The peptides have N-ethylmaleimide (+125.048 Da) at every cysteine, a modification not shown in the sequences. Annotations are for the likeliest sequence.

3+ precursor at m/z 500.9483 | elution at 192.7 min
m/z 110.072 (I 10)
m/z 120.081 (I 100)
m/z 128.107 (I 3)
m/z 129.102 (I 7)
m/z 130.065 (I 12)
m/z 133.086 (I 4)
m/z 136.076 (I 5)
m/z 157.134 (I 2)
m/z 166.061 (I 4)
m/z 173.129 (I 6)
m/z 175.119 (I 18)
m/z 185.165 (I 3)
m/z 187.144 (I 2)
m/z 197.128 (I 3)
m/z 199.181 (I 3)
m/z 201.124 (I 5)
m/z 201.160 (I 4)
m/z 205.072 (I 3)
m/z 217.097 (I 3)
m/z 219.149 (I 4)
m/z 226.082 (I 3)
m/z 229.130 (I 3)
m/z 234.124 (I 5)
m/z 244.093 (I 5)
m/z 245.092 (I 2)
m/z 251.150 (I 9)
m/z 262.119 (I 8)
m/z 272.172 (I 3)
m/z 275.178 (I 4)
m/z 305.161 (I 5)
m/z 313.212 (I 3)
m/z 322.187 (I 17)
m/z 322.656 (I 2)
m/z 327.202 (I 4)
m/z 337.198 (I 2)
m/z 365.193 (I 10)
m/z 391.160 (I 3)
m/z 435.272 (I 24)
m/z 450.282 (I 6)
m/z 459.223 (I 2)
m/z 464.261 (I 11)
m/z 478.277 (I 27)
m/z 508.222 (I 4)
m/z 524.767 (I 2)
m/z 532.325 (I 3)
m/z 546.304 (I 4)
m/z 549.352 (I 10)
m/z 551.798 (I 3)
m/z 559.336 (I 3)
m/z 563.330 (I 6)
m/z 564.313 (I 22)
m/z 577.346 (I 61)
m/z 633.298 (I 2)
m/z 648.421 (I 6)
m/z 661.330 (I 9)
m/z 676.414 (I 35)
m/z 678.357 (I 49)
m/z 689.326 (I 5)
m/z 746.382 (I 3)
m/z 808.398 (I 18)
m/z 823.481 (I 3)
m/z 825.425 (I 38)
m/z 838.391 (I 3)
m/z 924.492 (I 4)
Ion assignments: 175.119 y1, 322.187 y2, 435.272 y3, 564.313 y4, 678.357 y5, 825.425 y6, 924.492 y7, 251.150 b2, 365.193 b4, 478.277 b5, 577.346 b6, 676.414 b7, 823.481 b8, 305.161 y2-NH3, 546.304 y4-H2O, 661.330 y5-NH3, 808.398 y6-NH3, 559.336 b6-H2O, 337.198 a4, 450.282 a5, 549.352 a6, 648.421 a7, 226.082 NE-H2O internal, 234.124 FN-CO internal, 244.093 NE internal, 262.119 FN internal, 327.202 GGLV internal, 391.160 FNE internal, 110.072 immonium H, 120.081 immonium F
Ranking:
  IHGGLVVFNELFR (high, 99%)
PTMs: none; Elemental formula: C71H109N19O17; Monoisotopic mass: 1499.8249 Da; Explained intensity: 79%; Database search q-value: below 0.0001; Order not fixed by the main ion series: I1-H2

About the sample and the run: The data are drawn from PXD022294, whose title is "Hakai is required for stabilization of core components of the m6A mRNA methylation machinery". The sample was sourced from Drosophila melanogaster. S2R+ cells depleted by dsRNA over 6 days, MG132 for 6 h before RIPA lysis; SILAC heavy/light lysates mixed 1:1, in-gel trypsin digestion, C18 StageTips; LC-MS/MS on Q Exactive Plus, MaxQuant quantification. Experimental condition: strain: S2R+; material: cells; genotype: control knockdown (lacZ dsRNA). Digestion: trypsin. MS instrument: Q Exactive Plus | fragmentation: HCD.